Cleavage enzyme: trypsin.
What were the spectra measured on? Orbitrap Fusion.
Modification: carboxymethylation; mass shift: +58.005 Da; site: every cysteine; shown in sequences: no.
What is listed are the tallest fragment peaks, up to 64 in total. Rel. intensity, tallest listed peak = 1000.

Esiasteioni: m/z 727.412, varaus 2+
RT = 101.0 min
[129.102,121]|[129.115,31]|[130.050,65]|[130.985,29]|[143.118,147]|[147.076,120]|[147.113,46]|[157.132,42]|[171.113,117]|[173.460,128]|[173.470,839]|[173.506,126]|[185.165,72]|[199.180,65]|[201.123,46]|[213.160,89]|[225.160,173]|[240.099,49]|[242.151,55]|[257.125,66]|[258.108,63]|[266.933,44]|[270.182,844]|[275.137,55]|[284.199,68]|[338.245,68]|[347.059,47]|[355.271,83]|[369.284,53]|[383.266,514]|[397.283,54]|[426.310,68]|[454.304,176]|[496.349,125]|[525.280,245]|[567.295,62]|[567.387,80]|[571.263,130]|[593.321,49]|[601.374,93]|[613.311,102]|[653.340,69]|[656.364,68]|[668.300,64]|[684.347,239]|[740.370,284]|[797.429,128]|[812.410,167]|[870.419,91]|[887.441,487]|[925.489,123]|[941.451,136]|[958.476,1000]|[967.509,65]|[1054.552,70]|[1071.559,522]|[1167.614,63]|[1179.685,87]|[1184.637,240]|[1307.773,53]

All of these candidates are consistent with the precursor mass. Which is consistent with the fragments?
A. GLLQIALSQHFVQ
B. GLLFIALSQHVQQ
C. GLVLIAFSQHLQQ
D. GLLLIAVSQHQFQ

C, peptide GLVLIAFSQHLQQ.

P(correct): 99%
Fragment assignments: 147.076 y1, 275.137 y2, 525.280 y4, 653.340 y5, 740.370 y6, 887.441 y7, 958.476 y8, 1071.559 y9, 1184.637 y10, 171.113 b2, 270.182 b3, 383.266 b4, 496.349 b5, 567.387 b6, 1179.685 b11, 130.050 y1-NH3, 257.125 y2-H2O, 258.108 y2-NH3, 870.419 y7-NH3, 941.451 y8-NH3, 1167.614 y10-NH3, 143.118 a2, 355.271 a4, 185.165 internal LV-CO, 213.160 internal LV, 242.151 internal LQ, 397.283 internal VLIA